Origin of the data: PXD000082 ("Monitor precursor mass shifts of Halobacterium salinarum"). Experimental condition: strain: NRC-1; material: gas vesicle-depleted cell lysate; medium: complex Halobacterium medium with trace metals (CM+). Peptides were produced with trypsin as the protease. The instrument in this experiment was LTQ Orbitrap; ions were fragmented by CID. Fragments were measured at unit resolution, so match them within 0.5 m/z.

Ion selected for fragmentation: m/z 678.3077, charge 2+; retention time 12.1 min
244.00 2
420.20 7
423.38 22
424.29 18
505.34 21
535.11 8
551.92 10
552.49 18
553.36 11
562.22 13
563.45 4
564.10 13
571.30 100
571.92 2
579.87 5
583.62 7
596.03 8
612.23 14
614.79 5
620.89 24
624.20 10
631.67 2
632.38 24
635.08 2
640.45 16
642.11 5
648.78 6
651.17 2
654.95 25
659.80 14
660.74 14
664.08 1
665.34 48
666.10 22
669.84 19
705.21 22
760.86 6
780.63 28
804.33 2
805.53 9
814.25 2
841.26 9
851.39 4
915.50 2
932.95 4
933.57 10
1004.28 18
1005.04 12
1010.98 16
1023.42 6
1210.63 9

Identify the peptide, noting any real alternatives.
DVHAEVAEDGGEK
Reliability: 99%

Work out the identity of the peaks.
423.38 -> b4, 505.34 -> y5, 552.49 -> b5, 571.30 -> y11^2, 620.89 -> y12^2, 705.21 -> y7, 851.39 -> b8, 915.50 -> y9-H2O, 933.57 -> y9, 1023.42 -> b10